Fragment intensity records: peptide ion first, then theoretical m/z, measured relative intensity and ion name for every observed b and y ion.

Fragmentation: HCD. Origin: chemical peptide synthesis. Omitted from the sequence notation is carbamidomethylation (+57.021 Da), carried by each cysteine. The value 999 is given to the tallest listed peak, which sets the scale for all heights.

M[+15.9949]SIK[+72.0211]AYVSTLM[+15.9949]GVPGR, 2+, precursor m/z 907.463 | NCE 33
175.119	999	y1
235.075	554	b2
329.193	932	y3
348.159	618	b3
485.283	128	y5
535.265	128	b9++
548.275	136	b4
632.318	162	y6
881.444	143	b7
933.482	268	y9
1032.551	218	y10
1195.614	210	y11
1266.651	143	y12

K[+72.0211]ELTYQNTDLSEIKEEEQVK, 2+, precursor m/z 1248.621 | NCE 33
147.113	61	y1
246.181	82	y2
330.166	999	b2
374.240	86	y3
443.250	538	b3
503.282	93	y4
544.298	169	b4
632.325	212	y5
761.368	298	y6
889.463	418	y7
1002.547	160	y8
1027.500	110	y17++
1084.042	99	y18++
1131.589	192	y9
1218.621	320	y10
1331.705	198	y11
1446.732	244	y12
1547.780	125	y13
1661.823	136	y14
1789.881	117	y15

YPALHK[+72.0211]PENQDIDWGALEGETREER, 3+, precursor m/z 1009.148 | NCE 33
175.119	877	y1
261.123	444	b2
304.162	442	y2
332.160	378	b3
438.712	293	y7++
445.245	301	b4
582.303	520	b5
716.844	555	y12++
782.420	607	b6
830.900	452	y14++
1010.992	314	b17++
1122.512	999	y19++
1222.570	307	y20++
1291.099	293	y21++
1432.682	391	y12

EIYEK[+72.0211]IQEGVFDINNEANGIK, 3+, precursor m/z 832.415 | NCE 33
147.113	311	y1
243.134	275	b2
260.197	58	y2
317.218	211	y3
406.197	96	b3
431.261	278	y4
502.298	395	y5
535.240	138	b4
581.785	27	b9++
617.807	29	y11++
631.341	238	y6
735.356	490	b5
745.384	417	y7
824.402	48	y15++
848.440	298	b6
859.427	999	y8
972.511	382	y9
976.499	114	b7
1087.538	603	y10
1105.541	124	b8
1162.563	180	b9
1234.606	706	y11
1333.675	45	y12
1390.696	124	y13
1519.739	54	y14
1647.797	33	y15